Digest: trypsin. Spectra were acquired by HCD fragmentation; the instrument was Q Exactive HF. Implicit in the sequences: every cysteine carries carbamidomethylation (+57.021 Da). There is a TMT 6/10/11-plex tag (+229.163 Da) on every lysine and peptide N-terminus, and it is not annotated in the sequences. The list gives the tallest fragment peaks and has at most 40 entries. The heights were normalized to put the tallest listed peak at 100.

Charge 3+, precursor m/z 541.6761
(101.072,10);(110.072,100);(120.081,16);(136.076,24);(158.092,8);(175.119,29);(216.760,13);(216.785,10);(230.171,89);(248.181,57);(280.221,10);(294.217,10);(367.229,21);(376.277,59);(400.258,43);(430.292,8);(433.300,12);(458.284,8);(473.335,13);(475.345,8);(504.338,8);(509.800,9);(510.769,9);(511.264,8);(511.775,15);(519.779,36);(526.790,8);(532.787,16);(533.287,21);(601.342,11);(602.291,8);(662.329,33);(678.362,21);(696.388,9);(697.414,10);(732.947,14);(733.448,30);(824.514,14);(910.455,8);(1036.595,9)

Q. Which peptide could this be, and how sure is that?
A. {"KPDFTTVK": "98%"}

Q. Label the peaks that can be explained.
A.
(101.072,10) none;(110.072,100) none;(120.081,16) imm(F);(136.076,24) none;(158.092,8) none;(175.119,29) none;(216.760,13) none;(216.785,10) none;(230.171,89) tag ion;(248.181,57) none;(280.221,10) none;(294.217,10) b1^2;(367.229,21) none;(376.277,59) y1;(400.258,43) b3^2;(430.292,8) none;(433.300,12) none;(458.284,8) none;(473.335,13) none;(475.345,8) y2;(504.338,8) none;(509.800,9) y7-H2O^2;(510.769,9) none;(511.264,8) none;(511.775,15) none;(519.779,36) none;(526.790,8) none;(532.787,16) none;(533.287,21) none;(601.342,11) none;(602.291,8) none;(662.329,33) none;(678.362,21) none;(696.388,9) none;(697.414,10) none;(732.947,14) none;(733.448,30) none;(824.514,14) y5;(910.455,8) none;(1036.595,9) y7

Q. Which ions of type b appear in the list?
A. b1 and b3.